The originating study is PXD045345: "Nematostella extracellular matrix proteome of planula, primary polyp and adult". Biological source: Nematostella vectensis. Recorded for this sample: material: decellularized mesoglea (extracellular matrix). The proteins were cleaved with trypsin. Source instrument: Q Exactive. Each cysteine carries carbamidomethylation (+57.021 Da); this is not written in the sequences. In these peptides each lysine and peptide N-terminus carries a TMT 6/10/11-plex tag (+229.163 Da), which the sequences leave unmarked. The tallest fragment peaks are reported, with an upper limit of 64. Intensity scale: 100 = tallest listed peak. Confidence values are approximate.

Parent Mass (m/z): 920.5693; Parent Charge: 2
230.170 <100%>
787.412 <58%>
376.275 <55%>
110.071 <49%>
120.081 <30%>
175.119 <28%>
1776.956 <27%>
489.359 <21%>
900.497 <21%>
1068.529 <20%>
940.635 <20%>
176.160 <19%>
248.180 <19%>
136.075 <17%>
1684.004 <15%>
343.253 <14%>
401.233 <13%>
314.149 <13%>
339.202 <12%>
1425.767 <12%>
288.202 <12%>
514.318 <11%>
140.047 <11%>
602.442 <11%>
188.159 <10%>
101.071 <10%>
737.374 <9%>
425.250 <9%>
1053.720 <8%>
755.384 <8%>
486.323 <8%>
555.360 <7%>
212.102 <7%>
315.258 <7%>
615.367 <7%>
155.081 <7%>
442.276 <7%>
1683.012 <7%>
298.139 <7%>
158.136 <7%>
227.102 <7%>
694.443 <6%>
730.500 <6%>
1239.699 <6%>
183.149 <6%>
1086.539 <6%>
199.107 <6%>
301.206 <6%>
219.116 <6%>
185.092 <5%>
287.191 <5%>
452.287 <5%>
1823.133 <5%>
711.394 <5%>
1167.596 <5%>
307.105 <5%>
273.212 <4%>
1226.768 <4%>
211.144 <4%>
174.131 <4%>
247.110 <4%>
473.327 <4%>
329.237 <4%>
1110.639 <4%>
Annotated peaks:
mz,ion
101.071,immonium Q
230.170,cleaved tag
287.191,b1+
339.202,internal-PIQ
376.275,y1+
401.233,b2+
452.287,internal-IPIQ
486.323,a3+
489.359,y2+
514.318,b3+
602.442,y3+
615.367,b4+
730.500,y4+
787.412,b6+
900.497,b7+
940.635,y6+
1053.720,y7+
1110.639,b9+
Proposed peptide: GNLTGDIPIQILK
Probability: 99%
Elemental formula: C78[13C]8H148N18[15N]2O23; Monoisotopic mass: 1839.1235 Da; Matched intensity: 44%; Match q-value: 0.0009; Source protein: Uncharacterized protein (NEMVEDRAFT_v1g240867, A7RUY0); Location: 26-38